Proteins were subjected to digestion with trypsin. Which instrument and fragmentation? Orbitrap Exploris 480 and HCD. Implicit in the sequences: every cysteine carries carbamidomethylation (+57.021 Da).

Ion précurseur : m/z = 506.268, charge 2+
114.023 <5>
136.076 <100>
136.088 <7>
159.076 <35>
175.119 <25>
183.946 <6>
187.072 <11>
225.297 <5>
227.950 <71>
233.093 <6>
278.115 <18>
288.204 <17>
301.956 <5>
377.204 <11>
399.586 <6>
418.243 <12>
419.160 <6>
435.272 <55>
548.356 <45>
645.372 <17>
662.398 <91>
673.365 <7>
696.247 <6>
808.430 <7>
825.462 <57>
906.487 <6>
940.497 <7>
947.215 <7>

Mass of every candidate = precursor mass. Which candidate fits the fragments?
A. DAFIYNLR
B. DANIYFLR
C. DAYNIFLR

Answer: C
Matched b and y ions per candidate: 4 for A, 5 for B and 7 for C.

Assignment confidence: 99%
Matched peaks: 136.076 [Y immonium], 159.076 [a2], 175.119 [y1], 187.072 [b2], 278.115 [internal YN], 288.204 [y2], 418.243 [y3-NH3], 435.272 [y3], 548.356 [y4], 645.372 [y5-NH3], 662.398 [y5], 808.430 [y6-NH3], 825.462 [y6]